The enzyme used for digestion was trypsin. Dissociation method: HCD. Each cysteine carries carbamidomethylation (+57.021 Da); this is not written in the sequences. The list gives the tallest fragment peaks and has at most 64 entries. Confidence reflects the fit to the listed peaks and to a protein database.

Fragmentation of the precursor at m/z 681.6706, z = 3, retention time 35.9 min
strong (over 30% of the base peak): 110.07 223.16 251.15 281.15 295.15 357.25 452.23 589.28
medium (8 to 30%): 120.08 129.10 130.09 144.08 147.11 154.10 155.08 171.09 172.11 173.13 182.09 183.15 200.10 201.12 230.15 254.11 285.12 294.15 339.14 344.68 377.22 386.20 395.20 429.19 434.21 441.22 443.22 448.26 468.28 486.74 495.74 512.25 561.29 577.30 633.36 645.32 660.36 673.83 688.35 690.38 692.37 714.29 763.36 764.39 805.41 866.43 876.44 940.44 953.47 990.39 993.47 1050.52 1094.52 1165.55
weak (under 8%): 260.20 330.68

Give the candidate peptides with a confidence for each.
HLSNHVTNSLADLEAFM[Oxidation]K
Conf.: 0.99

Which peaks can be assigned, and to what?
110.07	immonium H
120.08	immonium F
129.10	y1-H2O
130.09	y1-NH3
147.11	y1
173.13	LS-CO internal
201.12	LS internal
223.16	a2
230.15	y2-CH4SO
251.15	b2
294.15	y2
295.15	b5++
339.14	SNH internal
344.68	b6++
377.22	y3-CH4SO
386.20	b7-H2O++
395.20	b7++
429.19	ADLE internal
434.21	b4-H2O
441.22	y3
443.22	b8-H2O++
448.26	y4-CH4SO
452.23	b4
486.74	b9-H2O++
495.74	b9++
512.25	y4
561.29	a5
577.30	y5-CH4SO
589.28	b5
645.32	b12++
660.36	a6
688.35	b6
690.38	y6-CH4SO
805.41	y7-CH4SO
866.43	b16-H2O++
876.44	y8-CH4SO
940.44	y8
953.47	y17++

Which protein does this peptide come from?
Dynein axonemal heavy chain 17 (DNAH17, Q9UFH2), residues 1087 to 1104.

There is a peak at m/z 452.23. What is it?
m/z 452.23 is due to b4, that is, the first 4 residues (HLSN), charge 1+.

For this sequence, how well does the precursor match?
Calc. m/z 681.6703, error +0.4 ppm.